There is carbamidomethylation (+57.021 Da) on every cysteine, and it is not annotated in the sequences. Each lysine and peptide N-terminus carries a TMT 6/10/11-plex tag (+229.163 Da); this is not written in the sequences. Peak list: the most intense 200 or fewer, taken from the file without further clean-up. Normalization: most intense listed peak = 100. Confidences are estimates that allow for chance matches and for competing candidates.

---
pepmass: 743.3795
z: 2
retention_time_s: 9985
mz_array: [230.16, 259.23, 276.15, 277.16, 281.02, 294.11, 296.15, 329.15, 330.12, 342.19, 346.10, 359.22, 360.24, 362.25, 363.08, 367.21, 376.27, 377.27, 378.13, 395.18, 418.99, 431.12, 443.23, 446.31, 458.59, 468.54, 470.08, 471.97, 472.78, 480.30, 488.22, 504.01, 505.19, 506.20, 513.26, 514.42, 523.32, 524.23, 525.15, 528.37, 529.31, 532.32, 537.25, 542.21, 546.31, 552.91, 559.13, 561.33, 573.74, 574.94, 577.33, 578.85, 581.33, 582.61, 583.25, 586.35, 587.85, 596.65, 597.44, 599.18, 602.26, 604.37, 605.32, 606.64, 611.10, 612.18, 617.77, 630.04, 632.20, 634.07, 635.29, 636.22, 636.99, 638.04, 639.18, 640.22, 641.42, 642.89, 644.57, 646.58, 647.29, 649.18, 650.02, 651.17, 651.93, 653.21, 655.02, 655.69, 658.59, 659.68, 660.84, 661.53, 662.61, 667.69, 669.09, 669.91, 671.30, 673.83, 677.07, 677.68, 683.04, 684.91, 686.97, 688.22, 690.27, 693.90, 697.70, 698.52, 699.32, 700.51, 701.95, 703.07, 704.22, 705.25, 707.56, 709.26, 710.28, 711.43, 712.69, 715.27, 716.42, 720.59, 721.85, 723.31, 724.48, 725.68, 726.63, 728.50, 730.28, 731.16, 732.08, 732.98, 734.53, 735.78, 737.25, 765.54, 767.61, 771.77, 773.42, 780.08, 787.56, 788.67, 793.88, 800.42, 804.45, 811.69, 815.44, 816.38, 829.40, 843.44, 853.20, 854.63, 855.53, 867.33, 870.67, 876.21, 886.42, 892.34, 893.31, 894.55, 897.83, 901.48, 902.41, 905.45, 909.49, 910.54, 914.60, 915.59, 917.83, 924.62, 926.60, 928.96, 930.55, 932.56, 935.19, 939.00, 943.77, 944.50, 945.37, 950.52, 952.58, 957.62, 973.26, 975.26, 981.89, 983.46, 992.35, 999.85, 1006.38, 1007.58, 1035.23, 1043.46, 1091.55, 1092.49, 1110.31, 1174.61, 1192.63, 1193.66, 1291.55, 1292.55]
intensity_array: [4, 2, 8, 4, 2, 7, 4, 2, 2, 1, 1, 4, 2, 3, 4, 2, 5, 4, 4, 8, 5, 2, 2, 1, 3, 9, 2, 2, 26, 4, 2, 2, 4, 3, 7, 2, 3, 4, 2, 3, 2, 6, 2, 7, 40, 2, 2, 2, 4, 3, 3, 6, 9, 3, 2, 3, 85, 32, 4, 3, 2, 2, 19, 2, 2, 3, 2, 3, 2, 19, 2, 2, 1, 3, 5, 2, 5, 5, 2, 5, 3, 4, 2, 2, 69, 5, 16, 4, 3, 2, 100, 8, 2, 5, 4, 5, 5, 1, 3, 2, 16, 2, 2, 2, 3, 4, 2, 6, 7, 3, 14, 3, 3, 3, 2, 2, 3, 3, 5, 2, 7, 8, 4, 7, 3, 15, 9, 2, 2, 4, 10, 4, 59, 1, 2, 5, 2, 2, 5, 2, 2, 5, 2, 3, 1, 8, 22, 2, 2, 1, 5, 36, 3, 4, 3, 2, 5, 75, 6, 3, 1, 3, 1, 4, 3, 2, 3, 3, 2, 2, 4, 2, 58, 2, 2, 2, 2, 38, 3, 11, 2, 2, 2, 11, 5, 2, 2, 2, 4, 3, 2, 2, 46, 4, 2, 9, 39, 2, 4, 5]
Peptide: HLTYAEFTQF, 0.99
Modified residues: only the fixed ones
Molecular formula: C68[13C]4H101N14[15N]O19
Calculated monoisotopic mass: 1484.7503 Da
Precursor mass error: -3.9 ppm
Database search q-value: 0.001
Organism: Rattus norvegicus
Measured neutral mass: 1484.744 Da
Assigned peaks:
294.11	y(2)
395.18	y(3)
472.78	b(6)(2+)
480.30	b(2)
542.21	y(4)
546.31	b(7)(2+)
581.33	b(3)
660.84	b(9)(2+)
671.30	y(5)
716.42	a(4)
734.53	precursor-H2O(2+)
815.44	b(5)
816.38	b(5) M+1
905.45	y(7)
944.50	b(6)
945.37	b(6) M+1
1006.38	y(8)
1091.55	b(7)
1092.49	b(7) M+1
1174.61	b(8)-H2O
1192.63	b(8)
1193.66	b(8) M+1

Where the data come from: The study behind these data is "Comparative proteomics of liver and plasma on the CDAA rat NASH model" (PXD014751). Organism of origin: Rattus norvegicus. Sample details: strain: Han Wistar (RjHan:WI); time: 12 weeks on diet; diet: CDAA and CSAA animals mixed in one TMT plex. Protease: trypsin. The peptide ions were fragmented by CID; the mass spectrometer was Orbitrap Fusion Lumos. Fragment tolerance: 0.5 m/z.